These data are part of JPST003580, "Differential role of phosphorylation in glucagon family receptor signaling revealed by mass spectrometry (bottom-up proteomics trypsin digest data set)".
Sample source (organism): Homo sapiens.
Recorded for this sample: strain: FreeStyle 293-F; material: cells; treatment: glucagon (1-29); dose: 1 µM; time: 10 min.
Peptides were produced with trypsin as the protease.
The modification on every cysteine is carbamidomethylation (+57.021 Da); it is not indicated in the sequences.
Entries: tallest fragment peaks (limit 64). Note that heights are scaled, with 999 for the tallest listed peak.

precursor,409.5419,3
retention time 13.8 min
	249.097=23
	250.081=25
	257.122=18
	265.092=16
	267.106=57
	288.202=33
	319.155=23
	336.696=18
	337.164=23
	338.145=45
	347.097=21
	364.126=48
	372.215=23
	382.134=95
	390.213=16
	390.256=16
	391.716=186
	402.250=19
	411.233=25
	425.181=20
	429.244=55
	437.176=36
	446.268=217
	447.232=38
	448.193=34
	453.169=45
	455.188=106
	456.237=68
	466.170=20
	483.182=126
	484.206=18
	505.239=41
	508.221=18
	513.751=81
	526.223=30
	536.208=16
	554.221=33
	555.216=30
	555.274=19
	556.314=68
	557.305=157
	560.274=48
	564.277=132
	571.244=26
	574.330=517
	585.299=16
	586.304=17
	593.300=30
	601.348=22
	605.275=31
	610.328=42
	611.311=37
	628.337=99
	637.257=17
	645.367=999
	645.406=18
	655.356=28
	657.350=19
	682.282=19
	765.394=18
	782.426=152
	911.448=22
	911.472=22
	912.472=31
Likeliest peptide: VTDEHAQGTLR (0.99)
Modifications: none; Molecular formula: C50H83N17O19; Monoisotopic mass: 1225.6051 Da; Precursor error: -1.0 ppm; Explained intensity: 77%; Bonds covered: 8 of 10; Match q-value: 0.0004; Source protein: Glucagon receptor (GCGR, P47871); Position in protein: 368-378; Organism: Homo sapiens; Observed mass: 1225.604 Da; Peptide ends: one end was not made by the enzyme; Order not shown by the fragments: G8-T9, L10-R11
What each peak is:
288.202,y2+
446.268,y4+
574.330,y5+
645.367,y6+
782.426,y7+
391.716,y7++
911.472,y8+
456.237,y8++
513.751,y9++
564.277,y10++
429.244,y4-NH3+
556.314,y5-H2O+
557.305,y5-NH3+
628.337,y6-NH3+
765.394,y7-NH3+
447.232,y8-H2O++
505.239,y9-NH3++
555.274,y10-H2O++
249.097,int. EH-H2O
257.122,int. AQG
267.106,int. EH
337.164,int. HAQ
338.145,int. EHA
364.126,int. DEH-H2O
382.134,int. DEH
453.169,int. DEHA
483.182,int. TDEH